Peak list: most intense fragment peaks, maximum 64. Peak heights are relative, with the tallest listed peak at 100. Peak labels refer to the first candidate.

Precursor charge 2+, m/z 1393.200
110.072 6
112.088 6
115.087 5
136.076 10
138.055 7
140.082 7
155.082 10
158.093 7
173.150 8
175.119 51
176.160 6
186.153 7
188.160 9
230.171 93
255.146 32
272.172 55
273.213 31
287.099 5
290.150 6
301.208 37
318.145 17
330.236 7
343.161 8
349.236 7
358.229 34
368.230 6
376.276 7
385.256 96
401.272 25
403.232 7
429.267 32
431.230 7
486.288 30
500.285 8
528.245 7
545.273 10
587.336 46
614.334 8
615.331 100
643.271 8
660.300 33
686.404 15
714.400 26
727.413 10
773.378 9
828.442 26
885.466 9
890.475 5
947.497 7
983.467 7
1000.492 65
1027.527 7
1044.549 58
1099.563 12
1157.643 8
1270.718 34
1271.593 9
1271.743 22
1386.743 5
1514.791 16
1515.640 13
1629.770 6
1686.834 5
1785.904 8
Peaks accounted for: b5 615.331, y3 385.256, intact tag 230.171, b9 1000.492, y9 1044.549, y2 272.172, y1 175.119, a5 587.336, b1 301.208, b2 358.229, y11 1270.718, PGYLND internal 660.300, y2-NH3 255.146, b3 429.267, a1 273.213, b4 486.288, b7 828.442, b6 714.400, a3 401.272, PGY internal 318.145, y13 1514.791, a6 686.404, b10 1099.563, Imm-Y 136.076, y6 727.413, PGYLN internal 545.273, PG internal 155.082, b8 885.466, y10 1157.643, y16 1785.904, EVN internal 343.161, y4 500.285, y8 947.497, LPGY internal 431.230, a2 330.236, b9-NH3 983.467, y1-NH3 158.093, y9-NH3 1027.527, Imm-R-NH3 112.088, y3-NH3 368.230, y15 1686.834, y7 890.475, NGD internal 287.099
Best match: (tmt)-AGAGEVNGDVGDEDLLPGYLNDIPR (prob. 0.99)
Modifications: a TMT 6/10/11-plex tag on the N-terminus
Elemental formula: C117[13C]4H190N31[15N]O43
Monoisotopic mass: 2784.3769 Da
Matched intensity: 87%
Cleavages seen: 21 of 24
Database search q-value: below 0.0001
Protein match: Kelch-like protein 41 (Klhl41, A2AUC9)
Order not fixed by the main ion series: G11-D12, E13-D14, L20-N21

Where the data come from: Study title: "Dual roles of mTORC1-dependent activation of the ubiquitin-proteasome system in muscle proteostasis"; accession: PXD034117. The specimen is from Mus musculus. Digestion of the proteins employed trypsin. These spectra were measured on Q Exactive HF.